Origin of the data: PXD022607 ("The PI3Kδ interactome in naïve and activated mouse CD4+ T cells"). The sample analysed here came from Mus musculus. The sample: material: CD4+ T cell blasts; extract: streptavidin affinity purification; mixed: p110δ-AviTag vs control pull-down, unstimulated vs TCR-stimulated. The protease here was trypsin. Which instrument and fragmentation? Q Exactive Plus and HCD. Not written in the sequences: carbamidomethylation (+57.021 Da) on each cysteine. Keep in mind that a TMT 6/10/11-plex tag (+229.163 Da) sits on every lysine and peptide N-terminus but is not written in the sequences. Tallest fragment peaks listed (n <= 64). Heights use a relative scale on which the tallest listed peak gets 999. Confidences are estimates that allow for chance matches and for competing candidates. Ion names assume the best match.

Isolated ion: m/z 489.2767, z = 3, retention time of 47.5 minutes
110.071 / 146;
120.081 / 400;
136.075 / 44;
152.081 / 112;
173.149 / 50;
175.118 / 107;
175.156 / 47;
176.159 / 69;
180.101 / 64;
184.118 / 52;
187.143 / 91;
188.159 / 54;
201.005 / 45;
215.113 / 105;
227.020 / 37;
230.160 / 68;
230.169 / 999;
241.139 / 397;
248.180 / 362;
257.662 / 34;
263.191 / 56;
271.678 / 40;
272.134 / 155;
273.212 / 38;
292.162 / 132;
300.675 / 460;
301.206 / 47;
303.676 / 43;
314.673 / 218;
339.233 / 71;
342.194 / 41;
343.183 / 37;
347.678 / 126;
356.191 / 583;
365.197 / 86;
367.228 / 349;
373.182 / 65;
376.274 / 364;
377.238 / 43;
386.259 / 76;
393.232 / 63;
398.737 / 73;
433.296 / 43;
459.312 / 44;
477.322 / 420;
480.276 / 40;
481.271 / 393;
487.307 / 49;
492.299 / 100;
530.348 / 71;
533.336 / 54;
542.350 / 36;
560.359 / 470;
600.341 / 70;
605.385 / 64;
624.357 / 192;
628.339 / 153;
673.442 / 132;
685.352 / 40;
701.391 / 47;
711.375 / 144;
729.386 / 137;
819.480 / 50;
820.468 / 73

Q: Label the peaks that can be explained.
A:
376.27	y1 +K
477.32	y2 +T
624.36	y3 +M[+15.9949]
367.23	b1 +H
184.12	b1++
481.27	b2 +N
241.14	b2++
628.34	b3 +F
314.67	b3++
729.39	b4 +T
365.20	b4++
459.31	y2-H2O
230.16	y2-H2O++
560.36	y3-CH4SO
303.68	y3-H2O++
673.44	y4-CH4SO
711.38	b4-H2O
356.19	b4-H2O++
339.23	a1
600.34	a3
701.39	a4
110.07	imm(H)
120.08	imm(F)
230.17	cleaved tag

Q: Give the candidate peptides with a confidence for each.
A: HNFTIM[+15.9949]TK
Estimated probability: 99%

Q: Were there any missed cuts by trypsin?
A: Missed sites: 0.

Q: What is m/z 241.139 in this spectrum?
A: For m/z 241.139, the assignment is b2++: the first 2 residues (HN), charge 2+.

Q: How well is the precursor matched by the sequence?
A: Taking 489.2794 as the calculated m/z, the error equals -5.6 ppm.